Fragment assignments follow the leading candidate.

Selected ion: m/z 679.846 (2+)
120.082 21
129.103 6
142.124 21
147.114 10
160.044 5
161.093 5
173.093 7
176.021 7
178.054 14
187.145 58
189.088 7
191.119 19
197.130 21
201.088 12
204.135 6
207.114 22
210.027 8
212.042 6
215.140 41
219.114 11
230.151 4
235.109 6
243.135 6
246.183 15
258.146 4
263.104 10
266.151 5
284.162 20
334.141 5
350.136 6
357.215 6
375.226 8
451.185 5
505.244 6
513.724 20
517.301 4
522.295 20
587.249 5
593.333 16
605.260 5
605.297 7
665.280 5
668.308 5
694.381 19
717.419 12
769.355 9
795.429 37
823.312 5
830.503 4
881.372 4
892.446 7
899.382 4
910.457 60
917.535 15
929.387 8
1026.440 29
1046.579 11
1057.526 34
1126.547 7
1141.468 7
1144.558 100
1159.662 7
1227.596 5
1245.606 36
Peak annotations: 147.114 = y1 +K; 246.183 = y2 +V; 375.226 = y3 +E; 522.295 = y4 +F; 593.333 = y5 +A; 694.381 = y6 +T; 795.429 = y7 +T; 910.457 = y8 +D; 1057.526 = y9 +F; 1144.558 = y10 +S; 1245.606 = y11 +T; 215.140 = b2 +IT; 129.103 = y1-H2O; 357.215 = y3-H2O; 892.446 = y8-H2O; 1126.547 = y10-H2O; 1227.596 = y11-H2O; 197.130 = b2-H2O; 284.162 = b3-H2O; 187.145 = a2; 161.093 = int. TS-CO; 173.093 = int. TA; 189.088 = int. TS; 191.119 = int. AF-CO; 207.114 = int. SF-CO; 219.114 = int. AF; 235.109 = int. SF; 263.104 = int. FD; 350.136 = int. SFD; 451.185 = int. TSFD; 120.082 = imm. F
Hits:
  ITSFDTTAFEVK, secure
Mods: none
Molecular formula: C62H95N13O21
Intensity explained: 70%
Bonds covered: 11 of 11
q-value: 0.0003
Species: Kuenenia stuttgartiensis
Observed mass: 1357.677 Da
Termini: one end was not made by the enzyme
Order not fixed by the main ion series: none

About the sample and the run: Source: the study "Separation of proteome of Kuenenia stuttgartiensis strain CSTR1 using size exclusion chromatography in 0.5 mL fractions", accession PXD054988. Species: Candidatus Kuenenia stuttgartensis. Sample conditions: run type: fraction series; strain: CSTR1; material: cell extract; extract: size exclusion fraction F17 (0.5 mL); fraction: F17. Proteins were subjected to digestion with trypsin. Mass spectrometer Orbitrap Fusion, fragmentation HCD.